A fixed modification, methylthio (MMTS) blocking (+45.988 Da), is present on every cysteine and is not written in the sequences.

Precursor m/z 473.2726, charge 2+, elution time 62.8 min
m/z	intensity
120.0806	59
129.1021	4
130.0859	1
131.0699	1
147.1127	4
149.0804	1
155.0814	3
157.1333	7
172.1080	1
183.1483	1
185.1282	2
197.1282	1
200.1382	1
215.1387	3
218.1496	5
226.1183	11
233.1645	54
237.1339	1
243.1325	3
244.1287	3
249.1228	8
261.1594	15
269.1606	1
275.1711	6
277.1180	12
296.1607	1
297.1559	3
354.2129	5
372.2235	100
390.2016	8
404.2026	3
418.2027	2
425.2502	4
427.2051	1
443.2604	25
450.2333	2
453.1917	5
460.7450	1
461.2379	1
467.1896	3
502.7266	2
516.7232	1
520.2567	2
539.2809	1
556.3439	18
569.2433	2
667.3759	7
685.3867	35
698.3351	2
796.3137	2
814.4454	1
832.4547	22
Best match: IFEIAPGAK
Posterior probability: 0.99
Precursor error: -2.6 ppm; Bond coverage: 8 of 8; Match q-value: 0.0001; Precursor neutral mass: 944.531 Da
Marked peaks:
* 120.0806 = imm F
* 129.1021 = y1-H2O
* 130.0859 = y1-NH3
* 147.1127 = y1
* 155.0814 = int(PG)
* 157.1333 = int(IA-CO)
* 185.1282 = int(IA)
* 200.1382 = y2-H2O
* 215.1387 = int(EI-CO)
* 218.1496 = y2
* 226.1183 = int(APG)
* 233.1645 = a2
* 243.1325 = int(EI)
* 249.1228 = int(FE-CO)
* 261.1594 = b2
* 275.1711 = y3
* 277.1180 = int(FE)
* 297.1559 = int(APGA)
* 354.2129 = y4-H2O
* 372.2235 = y4
* 390.2016 = b3
* 443.2604 = y5
* 461.2379 = int(FEIA)
* 556.3439 = y6
* 667.3759 = y7-H2O
* 685.3867 = y7
* 814.4454 = y8-H2O
* 832.4547 = y8

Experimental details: Sample from Marchantia polymorpha. The protease here was trypsin. Recorded with HCD fragmentation (instrument: Orbitrap Exploris 480).